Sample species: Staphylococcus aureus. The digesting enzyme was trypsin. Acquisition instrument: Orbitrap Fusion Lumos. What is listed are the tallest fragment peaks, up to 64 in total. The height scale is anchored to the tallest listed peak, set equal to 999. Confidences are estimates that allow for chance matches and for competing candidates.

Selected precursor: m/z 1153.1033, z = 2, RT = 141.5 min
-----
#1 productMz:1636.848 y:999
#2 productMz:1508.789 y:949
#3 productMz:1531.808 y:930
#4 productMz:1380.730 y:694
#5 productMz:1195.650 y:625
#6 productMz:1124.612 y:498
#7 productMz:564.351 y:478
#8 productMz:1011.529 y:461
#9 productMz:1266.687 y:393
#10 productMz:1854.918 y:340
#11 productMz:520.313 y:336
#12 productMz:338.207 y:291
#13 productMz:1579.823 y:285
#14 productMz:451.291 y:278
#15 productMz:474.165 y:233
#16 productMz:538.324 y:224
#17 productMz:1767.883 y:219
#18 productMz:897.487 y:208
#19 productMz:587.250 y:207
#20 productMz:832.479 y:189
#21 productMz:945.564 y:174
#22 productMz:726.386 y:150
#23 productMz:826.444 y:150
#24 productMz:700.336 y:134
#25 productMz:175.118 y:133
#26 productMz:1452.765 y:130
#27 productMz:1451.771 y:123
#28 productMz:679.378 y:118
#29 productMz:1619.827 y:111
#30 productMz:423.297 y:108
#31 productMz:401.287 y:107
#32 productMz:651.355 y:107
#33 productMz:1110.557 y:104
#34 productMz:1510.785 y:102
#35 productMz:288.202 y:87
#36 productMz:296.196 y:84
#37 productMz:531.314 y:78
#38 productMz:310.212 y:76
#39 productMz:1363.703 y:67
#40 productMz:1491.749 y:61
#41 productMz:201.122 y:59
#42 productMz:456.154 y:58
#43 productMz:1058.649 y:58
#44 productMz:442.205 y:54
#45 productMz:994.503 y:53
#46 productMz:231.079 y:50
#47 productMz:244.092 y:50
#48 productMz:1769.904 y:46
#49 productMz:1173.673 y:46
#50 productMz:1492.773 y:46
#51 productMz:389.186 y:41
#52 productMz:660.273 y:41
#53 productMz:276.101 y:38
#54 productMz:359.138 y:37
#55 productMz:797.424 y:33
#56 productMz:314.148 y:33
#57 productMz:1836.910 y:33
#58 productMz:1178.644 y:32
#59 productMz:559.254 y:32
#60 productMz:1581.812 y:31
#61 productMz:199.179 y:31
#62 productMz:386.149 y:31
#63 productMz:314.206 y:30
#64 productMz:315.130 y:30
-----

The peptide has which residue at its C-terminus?
Arginine, R.

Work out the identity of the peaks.
1636.848 y16+, 1508.789 y14+, 1380.730 y12+, 1195.650 y10+, 1124.612 y9+, 564.351 y4+, 1011.529 y8+, 1266.687 y11+, 1854.918 y18+, 520.313 b5-H2O+, 338.207 b3+, 1579.823 y15+, 451.291 b4+, 538.324 b5+, 1767.883 y17+, 897.487 y7+, 726.386 b7+, 826.444 y6+, 175.118 y1+, 1452.765 y13+ iso1, 1451.771 y13+, 679.378 y5+, 1619.827 y16-NH3+, 423.297 a4+, 401.287 y3+, 651.355 b6-H2O+, 1110.557 b12+, 288.202 y2+, 296.196 internal IIS-H2O, 310.212 a3+, 1363.703 y12-NH3+, 1491.749 y14-NH3+, 201.122 internal IS, 994.503 y8-NH3+, 389.186 internal ISMG, 276.101 internal SMG, 797.424 b8+, 314.148 internal AGAN, 1836.910 y18-H2O+, 314.206 internal IIS

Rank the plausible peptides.
(-17.03)-QIIISMGAGANAALNAFDYIIR (prob. 99%)

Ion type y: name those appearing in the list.
y1, y2, y3, y4, y5, y6, y7, y8, y9, y10, y11, y12, y13, y14, y15, y16, y17 and y18.

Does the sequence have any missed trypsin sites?
Count: 0.

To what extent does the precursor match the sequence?
m/z (calc) = 1153.1041; error = -0.7 ppm.